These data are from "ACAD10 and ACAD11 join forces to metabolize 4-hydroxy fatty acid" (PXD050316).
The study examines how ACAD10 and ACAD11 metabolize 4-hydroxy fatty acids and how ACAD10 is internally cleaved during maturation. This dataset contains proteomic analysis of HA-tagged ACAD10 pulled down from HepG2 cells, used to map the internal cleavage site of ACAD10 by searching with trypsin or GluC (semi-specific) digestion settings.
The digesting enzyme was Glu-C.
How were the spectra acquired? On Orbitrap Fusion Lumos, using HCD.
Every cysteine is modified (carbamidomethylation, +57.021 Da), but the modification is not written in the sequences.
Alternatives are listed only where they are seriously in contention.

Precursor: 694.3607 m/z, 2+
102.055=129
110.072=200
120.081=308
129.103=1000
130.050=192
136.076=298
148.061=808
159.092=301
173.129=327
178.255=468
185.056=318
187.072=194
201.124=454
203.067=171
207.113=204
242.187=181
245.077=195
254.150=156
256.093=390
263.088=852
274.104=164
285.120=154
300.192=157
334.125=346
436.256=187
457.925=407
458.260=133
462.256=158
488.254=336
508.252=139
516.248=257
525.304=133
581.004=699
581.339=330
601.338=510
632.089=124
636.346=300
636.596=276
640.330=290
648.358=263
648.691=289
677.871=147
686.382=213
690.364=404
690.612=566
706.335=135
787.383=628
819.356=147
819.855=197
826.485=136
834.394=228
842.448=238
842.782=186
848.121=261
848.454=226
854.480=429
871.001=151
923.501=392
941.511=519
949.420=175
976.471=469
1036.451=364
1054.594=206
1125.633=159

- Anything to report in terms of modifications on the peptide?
  The answer is no.

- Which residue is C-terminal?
  That is glutamate (E).

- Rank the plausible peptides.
  LKMDLPGVSIADE (near certain)

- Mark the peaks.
  * 102.06 = imm(E)
* 130.05 = y1-H2O
* 148.06 = y1
* 242.19 = b2
* 245.08 = y2-H2O
* 254.15 = internal-PGV
* 263.09 = y2
* 300.19 = internal-VSI
* 334.13 = y3
* 462.26 = b9-H2O 2+
* 488.25 = b4
* 525.30 = internal-PGVSIA
* 601.34 = b5
* 787.38 = y8
* 826.49 = a8
* 854.48 = b8
* 923.50 = b9-H2O
* 941.51 = b9
* 1054.59 = b10
* 1125.63 = b11

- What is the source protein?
  pre-rRNA 2'-O-ribose RNA methyltransferase FTSJ3 (FTSJ3, Q8IY81), residues 403 to 415.

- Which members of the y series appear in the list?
  y1, y2, y3 and y8.

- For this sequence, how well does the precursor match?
  Theoretical m/z = 694.3605, thus error = +0.3 ppm.